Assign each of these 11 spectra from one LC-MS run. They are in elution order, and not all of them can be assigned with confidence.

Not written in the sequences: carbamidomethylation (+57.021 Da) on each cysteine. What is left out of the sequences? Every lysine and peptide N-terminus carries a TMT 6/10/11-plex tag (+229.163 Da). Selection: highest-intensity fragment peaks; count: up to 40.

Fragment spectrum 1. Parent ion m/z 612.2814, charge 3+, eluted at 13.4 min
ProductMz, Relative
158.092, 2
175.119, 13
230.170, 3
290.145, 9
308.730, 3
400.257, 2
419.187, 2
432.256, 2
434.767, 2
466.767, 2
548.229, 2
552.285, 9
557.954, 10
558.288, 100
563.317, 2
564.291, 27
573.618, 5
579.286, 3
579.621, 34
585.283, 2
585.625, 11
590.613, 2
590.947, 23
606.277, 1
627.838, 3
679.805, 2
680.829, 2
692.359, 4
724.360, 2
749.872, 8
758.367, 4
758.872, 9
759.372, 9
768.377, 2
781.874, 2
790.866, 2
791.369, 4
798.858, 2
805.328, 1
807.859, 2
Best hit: M(ox)KES(ph)QEEEDR (very high, 99%)
Modified residues: oxidation on M1 and phosphorylation on S4
Marked peaks:
* 579.621 = p-98^3
* 590.947 = p-64^3
* 175.119 = y_1
* 290.145 = y_2
* 230.170 = intact tag
* 781.874 = b_9-98^2
* 419.187 = y_3
* 466.767 = b_4-98^2
* 548.229 = y_4
* 680.829 = y_9-98^2
* 158.092 = y_1-17
* 724.360 = b_8-98^2
* 432.256 = b_3^2
* 606.277 = p-18^3
* 805.328 = y_6

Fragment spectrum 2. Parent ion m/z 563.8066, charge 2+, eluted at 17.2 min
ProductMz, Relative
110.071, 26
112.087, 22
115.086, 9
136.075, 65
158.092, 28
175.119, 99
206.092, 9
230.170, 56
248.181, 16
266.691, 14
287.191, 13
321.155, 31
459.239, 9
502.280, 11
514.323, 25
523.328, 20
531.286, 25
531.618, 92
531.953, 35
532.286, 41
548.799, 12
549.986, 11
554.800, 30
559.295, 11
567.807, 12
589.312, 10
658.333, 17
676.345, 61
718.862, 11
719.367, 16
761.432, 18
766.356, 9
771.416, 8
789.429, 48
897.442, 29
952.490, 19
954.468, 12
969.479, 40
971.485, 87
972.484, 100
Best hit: GASGSSLYR (very high, 99%)
Modified residues: only the fixed ones
Marked peaks:
* 175.119 = y_1
* 136.075 = Imm-Y
* 676.345 = b_6
* 230.170 = intact tag
* 789.429 = b_7
* 321.155 = y_2-17
* 554.800 = p-18^2
* 158.092 = y_1-17
* 112.087 = Imm-R-17
* 952.490 = b_8
* 761.432 = a_7
* 658.333 = b_6-18
* 287.191 = b_1
* 502.280 = b_4
* 589.312 = b_5
* 771.416 = b_7-18

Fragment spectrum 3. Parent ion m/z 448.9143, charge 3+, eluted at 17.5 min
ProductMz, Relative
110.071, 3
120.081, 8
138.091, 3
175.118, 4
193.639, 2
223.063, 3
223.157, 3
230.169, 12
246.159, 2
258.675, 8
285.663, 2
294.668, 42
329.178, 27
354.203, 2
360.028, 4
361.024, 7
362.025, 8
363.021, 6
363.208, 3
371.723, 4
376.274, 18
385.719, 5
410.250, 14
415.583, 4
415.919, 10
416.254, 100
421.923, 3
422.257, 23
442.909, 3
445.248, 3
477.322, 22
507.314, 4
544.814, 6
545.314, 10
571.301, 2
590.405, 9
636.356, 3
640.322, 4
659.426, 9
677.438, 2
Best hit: RSDS(ph)ITK (high, 95%)
Modified residues: phosphorylation on S4
Marked peaks:
* 416.254 = p-98^3
* 294.668 = b_3^2
* 329.178 = b_4-98^2
* 477.322 = y_2
* 376.274 = y_1
* 230.169 = intact tag
* 659.426 = y_4-98
* 590.405 = y_3
* 385.719 = b_5-98^2
* 442.909 = p-18^3
* 571.301 = b_3-17
* 193.639 = b_1^2
* 285.663 = b_3-18^2

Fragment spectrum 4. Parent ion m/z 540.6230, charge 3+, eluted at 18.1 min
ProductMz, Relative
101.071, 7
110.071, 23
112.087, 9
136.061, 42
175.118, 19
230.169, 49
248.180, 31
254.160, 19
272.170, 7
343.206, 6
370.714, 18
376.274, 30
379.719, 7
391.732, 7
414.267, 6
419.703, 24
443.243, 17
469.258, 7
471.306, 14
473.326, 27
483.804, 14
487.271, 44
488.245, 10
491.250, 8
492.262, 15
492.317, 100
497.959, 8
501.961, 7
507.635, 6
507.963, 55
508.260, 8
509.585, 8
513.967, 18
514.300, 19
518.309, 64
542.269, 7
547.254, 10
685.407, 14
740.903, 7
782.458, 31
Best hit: TSS(ph)PRPPPDK (high, 85%)
Modified residues: phosphorylation on S3
Marked peaks:
* 518.309 = y_7^2
* 507.963 = p-98^3
* 230.169 = intact tag
* 487.271 = b_3-98
* 782.458 = y_5
* 376.274 = y_1
* 419.703 = b_5^2
* 370.714 = b_5-98^2
* 685.407 = y_4
* 112.087 = Imm-R-17
* 391.732 = y_5^2
* 343.206 = y_4^2

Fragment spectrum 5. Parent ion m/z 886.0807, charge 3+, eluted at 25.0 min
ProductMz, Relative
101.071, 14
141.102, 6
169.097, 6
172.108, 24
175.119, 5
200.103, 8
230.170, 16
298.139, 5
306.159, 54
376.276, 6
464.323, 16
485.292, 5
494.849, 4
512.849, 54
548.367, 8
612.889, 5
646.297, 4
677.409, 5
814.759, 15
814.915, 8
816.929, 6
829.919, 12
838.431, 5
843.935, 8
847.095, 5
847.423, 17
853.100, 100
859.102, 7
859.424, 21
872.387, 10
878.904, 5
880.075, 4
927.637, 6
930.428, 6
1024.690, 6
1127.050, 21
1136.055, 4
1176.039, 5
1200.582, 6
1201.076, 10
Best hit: SVS(ph)CGNNPTNSKPEAGPDMR (low, 55%) / S(ph)VSCGNNPTNSKPEAGPDMR (very low, 35%)
Positional isomers that this scan does not fully resolve.
Marked peaks for the first candidate:
* 306.159 = y_2
* 1127.050 = b_18-98^2
* 230.170 = intact tag
* 872.387 = y_8
* 843.935 = b_12-98^2
* 814.915 = y_13^2
* 930.428 = b_7-98
* 485.292 = b_3-98
* 175.119 = y_1
* 298.139 = int. PEA
* 1176.039 = b_18^2
* 646.297 = y_6
* 880.075 = p-18^3

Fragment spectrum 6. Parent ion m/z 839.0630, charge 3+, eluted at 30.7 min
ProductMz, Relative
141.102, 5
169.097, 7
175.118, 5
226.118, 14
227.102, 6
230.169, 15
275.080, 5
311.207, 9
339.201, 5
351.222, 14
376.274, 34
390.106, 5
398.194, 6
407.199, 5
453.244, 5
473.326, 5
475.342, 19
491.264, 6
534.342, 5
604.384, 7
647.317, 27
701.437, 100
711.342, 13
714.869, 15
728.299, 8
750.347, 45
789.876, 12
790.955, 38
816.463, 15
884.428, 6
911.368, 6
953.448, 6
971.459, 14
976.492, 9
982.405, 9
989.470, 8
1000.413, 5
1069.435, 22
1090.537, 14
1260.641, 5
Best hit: SSSSS(ph)PSASPAGLNCDPEVK (moderate, 70%) / SSSS(ph)SPSASPAGLNCDPEVK (very low, 25%)
Positional isomers that this scan does not fully resolve.
Marked peaks for the first candidate:
* 701.437 = y_4
* 376.274 = y_1
* 647.317 = b_5-98
* 1069.435 = b_9-18
* 475.342 = y_2
* 816.463 = y_5
* 230.169 = intact tag
* 714.869 = y_11^2
* 1090.537 = y_7
* 351.222 = y_4^2
* 226.118 = int. PAG
* 982.405 = b_8-18
* 976.492 = y_6
* 989.470 = b_9-98
* 604.384 = y_3
* 169.097 = int. PA
* 911.368 = b_7-18
* 227.102 = int. PE
* 491.264 = b_3
* 1000.413 = b_8
* 275.080 = int. NC
* 141.102 = int. PA-28
* 453.244 = int. PAGLN
* 1260.641 = y_9
* 339.201 = int. PAGL
* 390.106 = int. NCD

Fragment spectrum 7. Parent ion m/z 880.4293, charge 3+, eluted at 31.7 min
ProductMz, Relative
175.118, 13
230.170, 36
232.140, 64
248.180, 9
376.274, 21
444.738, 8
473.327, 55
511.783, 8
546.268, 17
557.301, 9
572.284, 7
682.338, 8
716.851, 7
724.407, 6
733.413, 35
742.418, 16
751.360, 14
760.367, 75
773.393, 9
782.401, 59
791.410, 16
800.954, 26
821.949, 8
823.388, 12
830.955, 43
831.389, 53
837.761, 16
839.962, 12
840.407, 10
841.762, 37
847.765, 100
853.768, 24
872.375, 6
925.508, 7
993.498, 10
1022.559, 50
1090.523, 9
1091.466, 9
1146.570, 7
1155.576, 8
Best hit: SNDVSRPAGSYSS(ph)PPGTLPIDGR (low, 50%) / SNDVSRPAGSYS(ph)SPPGTLPIDGR (very low, 30%)
Positional isomers that this scan does not fully resolve.
Marked peaks for the first candidate:
* 847.765 = p-98^3
* 760.367 = b_13-98^2
* 232.140 = y_2
* 1022.559 = y_10
* 230.170 = intact tag
* 546.268 = b_3
* 175.118 = y_1
* 557.301 = y_5
* 682.338 = b_11^2
* 511.783 = y_10^2
* 444.738 = b_6^2
* 1155.576 = b_21-98^2
* 925.508 = y_9
* 716.851 = b_12-18^2

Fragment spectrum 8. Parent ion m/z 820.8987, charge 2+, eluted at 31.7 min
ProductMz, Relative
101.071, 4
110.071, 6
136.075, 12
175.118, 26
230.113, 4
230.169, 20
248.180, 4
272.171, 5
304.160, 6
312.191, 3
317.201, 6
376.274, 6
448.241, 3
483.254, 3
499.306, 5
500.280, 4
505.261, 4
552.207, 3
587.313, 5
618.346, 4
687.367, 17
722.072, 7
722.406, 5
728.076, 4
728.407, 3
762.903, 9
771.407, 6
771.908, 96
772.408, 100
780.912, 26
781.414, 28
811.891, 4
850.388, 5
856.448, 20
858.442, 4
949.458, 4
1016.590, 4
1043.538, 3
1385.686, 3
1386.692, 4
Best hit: SMGIS(ph)PTASPVER (very high, 99%)
Modified residues: phosphorylation on S5
Marked peaks:
* 772.408 = p-98^2 13C
* 771.908 = p-98^2
* 175.118 = y_1
* 230.169 = intact tag
* 856.448 = y_8
* 687.367 = b_5-98
* 304.160 = y_2
* 317.201 = b_1
* 587.313 = y_5
* 618.346 = b_4
* 811.891 = p-18^2
* 500.280 = y_4
* 505.261 = b_3
* 448.241 = b_2
* 1043.538 = b_9-98
* 483.254 = y_4-17

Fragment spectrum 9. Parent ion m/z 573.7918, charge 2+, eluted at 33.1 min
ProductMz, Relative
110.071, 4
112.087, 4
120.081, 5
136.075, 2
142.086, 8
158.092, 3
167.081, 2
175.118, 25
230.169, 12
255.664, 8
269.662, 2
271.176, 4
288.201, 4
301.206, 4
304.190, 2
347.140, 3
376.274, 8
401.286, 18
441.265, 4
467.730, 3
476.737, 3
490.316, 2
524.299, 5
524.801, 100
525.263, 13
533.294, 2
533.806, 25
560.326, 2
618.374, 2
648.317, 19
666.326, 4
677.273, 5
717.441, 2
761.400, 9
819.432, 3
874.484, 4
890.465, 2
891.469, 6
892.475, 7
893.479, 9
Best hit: AYS(ph)DIIR (very high, 99%)
Modified residues: phosphorylation on S3
Marked peaks:
* 524.801 = p-98^2
* 175.118 = y_1
* 648.317 = b_4-98
* 401.286 = y_3
* 230.169 = intact tag
* 761.400 = b_5-98
* 112.087 = Imm-R-17
* 301.206 = b_1
* 271.176 = y_2-17
* 874.484 = b_6-98
* 288.201 = y_2
* 158.092 = y_1-17
* 533.294 = b_3-98
* 136.075 = Imm-Y

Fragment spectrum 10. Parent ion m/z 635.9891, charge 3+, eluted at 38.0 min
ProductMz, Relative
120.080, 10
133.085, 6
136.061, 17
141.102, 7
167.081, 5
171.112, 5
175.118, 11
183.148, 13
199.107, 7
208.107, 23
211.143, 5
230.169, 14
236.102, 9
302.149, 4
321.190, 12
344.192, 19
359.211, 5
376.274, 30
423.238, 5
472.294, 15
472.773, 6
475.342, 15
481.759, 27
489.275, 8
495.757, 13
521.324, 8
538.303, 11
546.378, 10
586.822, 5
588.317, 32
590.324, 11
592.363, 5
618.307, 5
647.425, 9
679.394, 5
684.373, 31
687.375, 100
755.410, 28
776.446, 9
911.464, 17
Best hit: ELPDASS(ph)PIPTSNLR (moderate, 80%) / ELPDAS(ph)SPIPTSNLR (very low, 20%)
Positional isomers that this scan does not fully resolve.
Marked peaks for the first candidate:
* 687.375 = y_6
* 684.373 = b_4
* 755.410 = b_5
* 344.192 = y_6^2
* 911.464 = b_7-98
* 472.294 = b_2
* 230.169 = intact tag
* 183.148 = int. LP-28
* 175.118 = y_1
* 590.324 = y_5
* 489.275 = y_4
* 199.107 = int. PT
* 359.211 = b_1
* 211.143 = int. LP
* 171.112 = int. PT-28

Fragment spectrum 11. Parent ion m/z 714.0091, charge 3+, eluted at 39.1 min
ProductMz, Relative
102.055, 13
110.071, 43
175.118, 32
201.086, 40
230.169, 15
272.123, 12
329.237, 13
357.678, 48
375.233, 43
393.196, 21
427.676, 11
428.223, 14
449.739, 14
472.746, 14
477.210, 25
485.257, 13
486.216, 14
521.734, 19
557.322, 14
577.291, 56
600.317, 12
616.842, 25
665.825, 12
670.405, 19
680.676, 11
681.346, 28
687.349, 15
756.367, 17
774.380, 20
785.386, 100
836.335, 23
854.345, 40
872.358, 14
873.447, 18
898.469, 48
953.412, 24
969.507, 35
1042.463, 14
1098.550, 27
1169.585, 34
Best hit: VS(ph)SDSSVAEALAHSDSLR (low, 45%) / VSS(ph)DSSVAEALAHSDSLR (low, 45%) / VSSDS(ph)SVAEALAHSDSLR (very low, 10%)
Positional isomers that this scan does not fully resolve.
Marked peaks for the first candidate:
* 785.386 = y_7
* 577.291 = y_5
* 357.678 = y_6^2
* 898.469 = y_8
* 375.233 = y_3
* 110.071 = Imm-H
* 854.345 = b_6-18
* 201.086 = int. AE
* 969.507 = y_9
* 1169.585 = y_11
* 175.118 = y_1
* 681.346 = p-98^3
* 1098.550 = y_10
* 953.412 = b_7-18
* 393.196 = y_7^2
* 774.380 = b_6-98
* 873.447 = b_7-98
* 687.349 = b_5-98
* 230.169 = intact tag
* 872.358 = b_6
* 449.739 = y_8^2
* 1042.463 = b_8
* 329.237 = b_1
* 485.257 = y_9^2
* 102.055 = Imm-E
* 272.123 = int. AEA
* 600.317 = b_4-98

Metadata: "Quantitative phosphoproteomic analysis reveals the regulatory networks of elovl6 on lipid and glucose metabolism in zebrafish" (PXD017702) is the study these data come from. Source organism: Danio rerio. The study asks how loss of the fatty acid elongase elovl6 rewires lipid and glucose metabolism in zebrafish liver. Livers of wild-type and elovl6 knockout fish (three fish pooled per sample, three samples per genotype) were analysed by transcriptomics, TMT proteomics and TMT phosphoproteomics. These runs are high-pH fractions of one TMT-labelled, phosphopeptide-enriched pool holding both genotypes. The sample: material: liver; extract: IMAC phosphopeptide enrichment; tmt mix: wild type and elovl6 knockout livers. The digest was prepared with trypsin. The mass spectrometer used was Q Exactive Plus, with HCD as the fragmentation method.